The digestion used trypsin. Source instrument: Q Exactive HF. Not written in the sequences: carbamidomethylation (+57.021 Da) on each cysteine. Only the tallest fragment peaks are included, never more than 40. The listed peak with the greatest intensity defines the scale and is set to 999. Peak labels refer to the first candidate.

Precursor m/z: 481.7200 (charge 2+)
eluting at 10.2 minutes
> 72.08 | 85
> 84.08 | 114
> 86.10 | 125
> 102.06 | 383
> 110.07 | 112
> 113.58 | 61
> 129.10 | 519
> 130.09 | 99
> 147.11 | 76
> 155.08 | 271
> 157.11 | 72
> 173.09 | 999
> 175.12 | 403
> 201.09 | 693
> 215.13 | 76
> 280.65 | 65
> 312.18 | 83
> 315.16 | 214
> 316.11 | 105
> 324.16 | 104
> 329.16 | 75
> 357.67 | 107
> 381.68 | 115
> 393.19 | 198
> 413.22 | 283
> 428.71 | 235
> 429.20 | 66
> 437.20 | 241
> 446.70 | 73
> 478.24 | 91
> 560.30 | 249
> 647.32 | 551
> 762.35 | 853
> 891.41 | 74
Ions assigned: y1+ +R (175.12); y2+ +H (312.18); y3+ +T (413.22); y4+ +F (560.30); y4++ (280.65); y5+ +S (647.32); y5++ (324.16); y6+ +D (762.35); y6++ (381.68); y7+ +E (891.41); b2+ +AE (201.09); b3+ +D (316.11); y1-H2O+ (157.11); y5-H2O++ (315.16); y7-H2O++ (437.20); a2+ (173.09); imm. E (102.06); imm. H (110.07)
Putative peptide: AEDSFTHR
Posterior probability: 99%
Alternative assignments: none in contention
Modifications: none | Chemical formula: C40H59N13O15 | Mass error: +0.1 ppm | Cleavages seen: 7 of 7 | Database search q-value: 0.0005 | Precursor neutral mass: 961.425 Da